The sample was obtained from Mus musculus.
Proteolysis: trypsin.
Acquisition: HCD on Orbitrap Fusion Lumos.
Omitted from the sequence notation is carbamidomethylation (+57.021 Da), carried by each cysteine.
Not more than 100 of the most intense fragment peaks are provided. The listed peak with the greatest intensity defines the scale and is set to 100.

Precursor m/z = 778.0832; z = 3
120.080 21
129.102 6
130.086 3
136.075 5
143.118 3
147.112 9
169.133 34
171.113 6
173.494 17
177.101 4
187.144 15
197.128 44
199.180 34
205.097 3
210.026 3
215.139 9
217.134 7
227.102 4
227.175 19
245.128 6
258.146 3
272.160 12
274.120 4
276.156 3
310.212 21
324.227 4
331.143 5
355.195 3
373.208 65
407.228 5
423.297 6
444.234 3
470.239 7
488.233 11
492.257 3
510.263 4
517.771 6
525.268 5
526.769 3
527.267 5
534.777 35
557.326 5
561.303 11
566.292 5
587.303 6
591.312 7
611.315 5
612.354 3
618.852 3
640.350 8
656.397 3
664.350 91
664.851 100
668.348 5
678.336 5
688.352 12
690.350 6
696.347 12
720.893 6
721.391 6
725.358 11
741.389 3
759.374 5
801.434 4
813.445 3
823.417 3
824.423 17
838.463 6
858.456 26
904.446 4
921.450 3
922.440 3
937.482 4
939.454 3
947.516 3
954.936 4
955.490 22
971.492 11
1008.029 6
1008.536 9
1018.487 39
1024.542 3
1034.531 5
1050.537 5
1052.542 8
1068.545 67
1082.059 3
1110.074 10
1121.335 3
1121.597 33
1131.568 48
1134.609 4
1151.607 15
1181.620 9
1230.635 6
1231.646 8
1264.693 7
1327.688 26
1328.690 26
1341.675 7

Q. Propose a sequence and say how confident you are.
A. IGFGSFVDKTVLPFVNTHPEK
Confidence: near certain, 99%

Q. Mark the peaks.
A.
mz,ion
1068.55,y9
373.21,y3
534.78,y9++
310.21,internal VLP
120.08,Imm-F
824.42,y7
1151.61,b11
696.35,internal PFVNTH
971.49,y8
725.36,y6
1110.07,y20++
1181.62,y10
147.11,y1
1008.54,y18++ isotope
1052.54,b10
1264.69,b12
591.31,y10++
690.35,b7-H2O
517.77,b10-H2O++
1008.03,y18++
171.11,b2
129.10,y1-H2O
1050.54,y9-H2O
1034.53,b10-H2O
611.32,y5
510.26,y4
492.26,y4-H2O
526.77,b10++
1024.54,a10
130.09,y1-NH3
258.15,y2-H2O
143.12,a2
355.20,y3-H2O
276.16,y2

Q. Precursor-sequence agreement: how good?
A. Theory gives m/z 778.0827; the error is then +0.6 ppm.

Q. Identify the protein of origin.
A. Integrin beta-2 (Itgb2, P11835), residues 167 to 187.

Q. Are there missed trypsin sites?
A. 1; cleavage was missed after K9.